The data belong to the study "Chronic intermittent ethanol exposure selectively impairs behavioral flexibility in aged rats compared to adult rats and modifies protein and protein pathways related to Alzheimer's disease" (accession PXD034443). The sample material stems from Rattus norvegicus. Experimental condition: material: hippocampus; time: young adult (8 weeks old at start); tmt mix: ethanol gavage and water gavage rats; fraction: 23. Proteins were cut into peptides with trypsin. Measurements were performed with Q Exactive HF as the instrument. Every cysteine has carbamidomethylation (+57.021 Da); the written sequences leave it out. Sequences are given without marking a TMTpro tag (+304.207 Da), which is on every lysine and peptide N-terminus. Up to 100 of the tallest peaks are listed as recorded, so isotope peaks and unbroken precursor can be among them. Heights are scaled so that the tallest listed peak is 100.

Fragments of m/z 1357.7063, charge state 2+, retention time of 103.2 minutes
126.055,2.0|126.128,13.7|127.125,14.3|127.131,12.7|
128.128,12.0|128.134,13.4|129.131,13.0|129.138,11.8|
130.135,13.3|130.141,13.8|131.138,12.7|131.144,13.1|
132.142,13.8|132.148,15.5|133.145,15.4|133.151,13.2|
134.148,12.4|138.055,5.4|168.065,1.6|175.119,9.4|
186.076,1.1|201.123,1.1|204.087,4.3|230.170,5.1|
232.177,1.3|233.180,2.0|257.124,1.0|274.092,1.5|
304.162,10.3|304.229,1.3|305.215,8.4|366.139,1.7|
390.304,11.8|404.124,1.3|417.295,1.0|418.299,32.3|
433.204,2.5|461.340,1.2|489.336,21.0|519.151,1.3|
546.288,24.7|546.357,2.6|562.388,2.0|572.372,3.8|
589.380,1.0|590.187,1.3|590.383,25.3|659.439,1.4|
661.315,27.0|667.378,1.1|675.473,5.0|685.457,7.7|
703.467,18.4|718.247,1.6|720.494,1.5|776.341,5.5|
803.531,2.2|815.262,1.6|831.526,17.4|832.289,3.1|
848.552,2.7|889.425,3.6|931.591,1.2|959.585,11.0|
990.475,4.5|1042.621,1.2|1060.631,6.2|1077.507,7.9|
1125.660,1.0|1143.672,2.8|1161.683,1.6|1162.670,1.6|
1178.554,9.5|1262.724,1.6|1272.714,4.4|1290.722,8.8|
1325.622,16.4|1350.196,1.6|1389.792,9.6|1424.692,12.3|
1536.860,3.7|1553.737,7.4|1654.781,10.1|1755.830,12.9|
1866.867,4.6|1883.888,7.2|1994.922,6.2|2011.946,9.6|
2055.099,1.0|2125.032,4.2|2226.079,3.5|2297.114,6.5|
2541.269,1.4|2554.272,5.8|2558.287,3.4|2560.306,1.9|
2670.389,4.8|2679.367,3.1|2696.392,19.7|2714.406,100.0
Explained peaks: 175.119 y1, 304.162 y2, 433.204 y3, 546.288 y4, 661.315 y5, 776.341 y6, 889.425 y7, 990.475 y8, 1077.507 y9, 1178.554 y10, 1325.622 y11, 1424.692 y12, 1553.737 y13, 1654.781 y14, 1755.830 y15, 1883.888 y16, 2011.946 y17, 2125.032 y18, 2226.079 y19, 2297.114 y20, 418.299 b1, 489.336 b2, 590.383 b3, 703.467 b4, 831.526 b5, 959.585 b6, 1060.631 b7, 1161.683 b8, 1290.722 b9, 1389.792 b10, 1536.860 b11, 1866.867 y16-NH3, 1994.922 y17-NH3, 572.372 b3-H2O, 685.457 b4-H2O, 1042.621 b7-H2O, 1143.672 b8-H2O, 1272.714 b9-H2O, 390.304 a1, 461.340 a2, 562.388 a3, 675.473 a4, 803.531 a5, 931.591 a6, 1262.724 a9, 2714.406 prec, 257.124 QQ internal, 305.215 tag ion, 126.128 reporter ion, 127.125 reporter ion, 127.131 reporter ion, 128.128 reporter ion, 128.134 reporter ion, 129.131 reporter ion, 129.138 reporter ion, 130.135 reporter ion, 130.141 reporter ion, 131.138 reporter ion, 131.144 reporter ion, 132.142 reporter ion, 132.148 reporter ion, 133.145 reporter ion, 133.151 reporter ion, 134.148 reporter ion
Suggested sequence: IATIQQTTEVFTSTLDDLEER
Reliability: 99%
PTMs: only the fixed ones | Theoretical neutral mass: 2713.3983 Da | Precursor mass error: -0.1 ppm | Cleavages seen: 20 of 20 | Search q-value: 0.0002 | Stretches of unproven order: none